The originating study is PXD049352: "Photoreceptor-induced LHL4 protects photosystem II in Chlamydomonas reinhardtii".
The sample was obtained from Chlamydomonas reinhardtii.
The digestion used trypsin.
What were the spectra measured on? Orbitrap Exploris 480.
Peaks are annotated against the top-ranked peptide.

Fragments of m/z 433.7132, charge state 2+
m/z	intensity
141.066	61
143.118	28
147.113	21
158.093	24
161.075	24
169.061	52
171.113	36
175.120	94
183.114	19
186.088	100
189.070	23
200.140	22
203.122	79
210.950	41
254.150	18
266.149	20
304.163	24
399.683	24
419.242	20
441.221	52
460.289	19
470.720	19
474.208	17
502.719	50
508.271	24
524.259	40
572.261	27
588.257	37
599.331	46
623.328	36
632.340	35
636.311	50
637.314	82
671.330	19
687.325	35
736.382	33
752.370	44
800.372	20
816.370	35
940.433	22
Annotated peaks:
  175.12 y1+
  636.31 y5+
  158.09 y1-NH3+
  203.12 a2+
Shortlist: {"MVEFANR": "85%", "another sequence or form": "15%"}
Mods: none; Elemental formula: C37H59N11O11S; Precursor mass error: +0.3 ppm; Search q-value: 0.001; Taxon: Chlamydomonas reinhardtii; Order not shown by the fragments: M1-V2, E3-N6